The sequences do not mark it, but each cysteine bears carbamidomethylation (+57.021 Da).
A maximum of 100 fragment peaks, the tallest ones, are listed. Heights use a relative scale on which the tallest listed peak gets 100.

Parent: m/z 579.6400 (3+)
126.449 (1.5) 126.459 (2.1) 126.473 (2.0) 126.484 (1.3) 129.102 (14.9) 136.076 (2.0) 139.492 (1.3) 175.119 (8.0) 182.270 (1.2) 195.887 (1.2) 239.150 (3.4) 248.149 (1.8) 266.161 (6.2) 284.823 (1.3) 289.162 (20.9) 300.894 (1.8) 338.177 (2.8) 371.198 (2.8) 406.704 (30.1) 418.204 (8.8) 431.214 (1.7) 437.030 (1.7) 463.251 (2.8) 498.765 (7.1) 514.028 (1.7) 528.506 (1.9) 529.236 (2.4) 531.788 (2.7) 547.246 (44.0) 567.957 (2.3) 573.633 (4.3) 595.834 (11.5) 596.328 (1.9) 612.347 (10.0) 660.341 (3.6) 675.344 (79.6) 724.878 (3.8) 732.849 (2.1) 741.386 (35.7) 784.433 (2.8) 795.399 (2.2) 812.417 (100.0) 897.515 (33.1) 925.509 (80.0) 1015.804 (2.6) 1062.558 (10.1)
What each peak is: 175.119 -> y1, 289.162 -> y2, 418.204 -> y3, 547.246 -> y4, 675.344 -> y5, 338.177 -> y5 2+, 406.704 -> y6 2+, 498.765 -> y8 2+, 612.347 -> b5, 741.386 -> b6, 371.198 -> b6 2+, 925.509 -> b8, 531.788 -> b9 2+, 595.834 -> b10 2+, 724.878 -> b12 2+, 529.236 -> y4-H2O, 239.150 -> b2-NH3, 795.399 -> b7-NH3, 897.515 -> a8, 573.633 -> parent-H2O 3+, 266.161 -> internal HK
Proposed peptide: VRQVEEAIHKEENR, near certain
Chemical formula: C72H121N25O25
Theoretical neutral mass: 1735.8965 Da
Bond coverage: 8 of 13
Source protein: Glycerophosphodiester phosphodiesterase GDE1 (SMACR_02434, A0A8S8ZNP5)

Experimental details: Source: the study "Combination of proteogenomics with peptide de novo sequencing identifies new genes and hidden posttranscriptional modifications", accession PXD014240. The sample is from Sordaria macrospora. Recorded for this sample: strain: R19027 (wild type); genotype: wild type; genome: PRJNA391581; material: mycelium; time: 7 days; medium: BMM liquid medium; method: trypsin digestion, pH 8. enzyme=trypsin.